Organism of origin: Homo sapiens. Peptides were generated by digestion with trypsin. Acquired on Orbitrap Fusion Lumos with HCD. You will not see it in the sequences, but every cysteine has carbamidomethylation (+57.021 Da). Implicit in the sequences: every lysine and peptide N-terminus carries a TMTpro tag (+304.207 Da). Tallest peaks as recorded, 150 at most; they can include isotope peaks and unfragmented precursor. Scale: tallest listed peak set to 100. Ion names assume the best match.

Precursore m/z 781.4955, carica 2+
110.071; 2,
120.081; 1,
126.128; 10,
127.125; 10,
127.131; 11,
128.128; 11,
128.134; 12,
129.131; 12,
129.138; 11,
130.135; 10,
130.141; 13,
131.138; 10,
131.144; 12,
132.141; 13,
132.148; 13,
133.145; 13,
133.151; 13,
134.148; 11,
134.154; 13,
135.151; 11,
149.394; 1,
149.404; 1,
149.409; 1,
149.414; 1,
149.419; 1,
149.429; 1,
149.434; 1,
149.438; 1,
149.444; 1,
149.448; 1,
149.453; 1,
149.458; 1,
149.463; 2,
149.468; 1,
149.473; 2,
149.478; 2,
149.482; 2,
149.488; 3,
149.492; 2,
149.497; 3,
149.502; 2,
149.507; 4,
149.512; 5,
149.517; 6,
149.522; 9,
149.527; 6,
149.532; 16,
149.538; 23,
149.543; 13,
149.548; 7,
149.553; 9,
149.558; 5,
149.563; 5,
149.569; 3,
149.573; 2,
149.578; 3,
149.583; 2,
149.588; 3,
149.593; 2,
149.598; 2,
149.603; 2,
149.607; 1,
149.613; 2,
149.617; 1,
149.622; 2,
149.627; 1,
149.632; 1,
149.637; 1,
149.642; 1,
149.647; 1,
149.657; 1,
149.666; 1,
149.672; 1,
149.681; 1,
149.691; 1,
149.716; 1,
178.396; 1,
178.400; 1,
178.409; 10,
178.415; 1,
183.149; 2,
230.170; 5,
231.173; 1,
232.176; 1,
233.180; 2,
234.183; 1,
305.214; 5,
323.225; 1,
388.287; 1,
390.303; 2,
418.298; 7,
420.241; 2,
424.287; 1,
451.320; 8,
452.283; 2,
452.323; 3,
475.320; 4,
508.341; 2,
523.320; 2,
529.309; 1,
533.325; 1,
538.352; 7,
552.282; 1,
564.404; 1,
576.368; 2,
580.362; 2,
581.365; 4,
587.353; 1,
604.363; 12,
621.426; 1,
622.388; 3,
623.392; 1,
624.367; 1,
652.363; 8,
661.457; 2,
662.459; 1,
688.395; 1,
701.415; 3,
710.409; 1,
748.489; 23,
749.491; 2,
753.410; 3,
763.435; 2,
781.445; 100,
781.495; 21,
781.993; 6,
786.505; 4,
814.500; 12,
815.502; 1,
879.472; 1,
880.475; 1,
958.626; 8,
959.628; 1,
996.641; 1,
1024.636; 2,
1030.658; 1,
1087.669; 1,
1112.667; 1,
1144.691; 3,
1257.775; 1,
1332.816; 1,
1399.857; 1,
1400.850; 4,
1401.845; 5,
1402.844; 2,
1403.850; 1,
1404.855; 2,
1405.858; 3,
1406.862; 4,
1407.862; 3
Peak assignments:
y4	748.489
prec 2+	781.495
reporter ion	134.154
reporter ion	133.151
reporter ion	132.141
reporter ion	133.145
reporter ion	132.148
reporter ion	130.141
b5	814.500
reporter ion	129.131
reporter ion	128.134
b3	604.363
reporter ion	131.144
reporter ion	128.128
reporter ion	127.131
reporter ion	135.151
reporter ion	134.148
reporter ion	129.138
reporter ion	126.128
reporter ion	130.135
reporter ion	131.138
reporter ion	127.125
y1	451.320
y6	958.626
b1	418.298
y2	538.352
prec 2+ 13C	781.993
whole tag	305.214
a5	786.505
b2	475.320
b4	701.415
y8	1144.691
y1 13C	452.323
y4 13C	749.491
a1	390.303
b7	1024.636
a3	576.368
b5 13C	815.502
y6 13C	959.628
y7	1087.669
a7	996.641
Interpretation: LGEPIPISK
Reliability: almost certain
Chemical formula: C60[13C]14H126N12[15N]4O19
Precursor error: +1.8 ppm
Explained intensity: 48%
Species: Homo sapiens
Measured neutral mass: 1560.976 Da